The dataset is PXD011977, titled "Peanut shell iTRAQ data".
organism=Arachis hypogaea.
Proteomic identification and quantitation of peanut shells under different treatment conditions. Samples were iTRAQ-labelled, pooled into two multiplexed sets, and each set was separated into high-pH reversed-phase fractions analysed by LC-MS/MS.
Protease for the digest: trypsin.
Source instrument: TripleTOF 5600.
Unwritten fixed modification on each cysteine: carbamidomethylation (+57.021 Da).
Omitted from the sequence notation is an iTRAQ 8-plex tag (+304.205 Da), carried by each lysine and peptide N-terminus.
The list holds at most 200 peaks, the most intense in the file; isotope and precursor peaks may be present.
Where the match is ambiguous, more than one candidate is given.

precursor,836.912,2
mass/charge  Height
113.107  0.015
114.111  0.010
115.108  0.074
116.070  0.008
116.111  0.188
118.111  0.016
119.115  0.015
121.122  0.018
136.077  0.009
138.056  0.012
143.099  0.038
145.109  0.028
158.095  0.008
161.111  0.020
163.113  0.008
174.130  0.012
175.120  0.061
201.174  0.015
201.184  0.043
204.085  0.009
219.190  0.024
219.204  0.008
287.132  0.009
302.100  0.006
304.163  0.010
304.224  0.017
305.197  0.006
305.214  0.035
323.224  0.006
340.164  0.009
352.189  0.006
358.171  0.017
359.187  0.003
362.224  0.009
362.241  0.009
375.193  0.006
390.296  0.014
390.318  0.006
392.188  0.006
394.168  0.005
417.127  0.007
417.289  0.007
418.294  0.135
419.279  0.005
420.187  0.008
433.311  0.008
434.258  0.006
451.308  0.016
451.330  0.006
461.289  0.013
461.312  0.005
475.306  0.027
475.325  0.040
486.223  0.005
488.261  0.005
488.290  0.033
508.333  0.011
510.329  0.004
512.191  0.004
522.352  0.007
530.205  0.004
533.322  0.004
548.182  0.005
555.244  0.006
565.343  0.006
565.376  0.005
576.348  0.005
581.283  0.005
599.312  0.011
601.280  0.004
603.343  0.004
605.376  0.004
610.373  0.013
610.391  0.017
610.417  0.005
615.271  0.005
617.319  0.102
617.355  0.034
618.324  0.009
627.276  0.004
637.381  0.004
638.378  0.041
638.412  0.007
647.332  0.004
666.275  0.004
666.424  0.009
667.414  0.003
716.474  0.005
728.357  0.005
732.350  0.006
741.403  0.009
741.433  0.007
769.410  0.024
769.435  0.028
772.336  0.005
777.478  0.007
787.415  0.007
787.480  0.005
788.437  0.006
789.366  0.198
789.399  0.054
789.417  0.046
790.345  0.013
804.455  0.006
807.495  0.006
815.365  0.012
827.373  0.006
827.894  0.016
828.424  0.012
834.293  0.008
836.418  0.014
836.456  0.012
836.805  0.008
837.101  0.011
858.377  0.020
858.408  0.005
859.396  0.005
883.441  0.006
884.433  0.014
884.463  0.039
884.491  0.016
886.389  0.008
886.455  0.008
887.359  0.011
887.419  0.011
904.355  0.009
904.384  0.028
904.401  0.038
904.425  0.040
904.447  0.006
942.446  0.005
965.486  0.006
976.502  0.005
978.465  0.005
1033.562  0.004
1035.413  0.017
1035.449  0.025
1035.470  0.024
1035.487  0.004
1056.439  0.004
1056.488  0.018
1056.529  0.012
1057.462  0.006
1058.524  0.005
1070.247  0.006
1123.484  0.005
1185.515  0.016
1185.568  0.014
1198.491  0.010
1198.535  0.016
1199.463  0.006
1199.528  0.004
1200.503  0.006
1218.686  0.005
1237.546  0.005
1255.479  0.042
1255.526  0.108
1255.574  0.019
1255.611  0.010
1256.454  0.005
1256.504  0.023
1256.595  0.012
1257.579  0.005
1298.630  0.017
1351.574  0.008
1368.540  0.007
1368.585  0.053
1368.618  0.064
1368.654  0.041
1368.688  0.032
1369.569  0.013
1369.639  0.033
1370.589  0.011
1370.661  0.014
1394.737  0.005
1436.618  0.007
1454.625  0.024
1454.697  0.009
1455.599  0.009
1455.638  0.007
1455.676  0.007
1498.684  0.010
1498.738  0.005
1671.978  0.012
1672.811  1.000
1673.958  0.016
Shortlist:
- LGYMN[Deamidated]GDELAER (near certain, 99%)
Modifications: deamidation on N5
Molecular formula: C64[13C]7H113N18[15N]O25S
Matched intensity: 60%
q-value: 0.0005
Measured neutral mass: 1671.809 Da
Order not fixed by the main ion series: none
Assigned peaks: parent 1672.81; y7 789.37; reporter 116.11; b1 418.29; y11 1255.53; y5 617.32; reporter 115.11; y1 175.12; b3 638.38; b2 475.33; b5 884.46; y8 904.40; cleaved tag 305.21; b10 1369.64; y4 488.29; y9 1035.45; b4 769.41; reporter 121.12; b7 1056.49; b9 1298.63; a3 610.39; y3-NH3 358.17; b8 1185.52; reporter 118.11; parent-H2O++ 827.89; reporter 113.11; reporter 119.12; a1 390.30; y8-NH3 887.36; y5-H2O 599.31; y10 1198.49; reporter 114.11; y2 304.16; b11 1498.68; y5 13C 618.32; y2-NH3 287.13; Imm-Y 136.08; y8-H2O 886.39; internal N[Deamidated]GDE 417.13; y6 732.35; internal GDE 302.10; y3 375.19; y7-NH3 772.34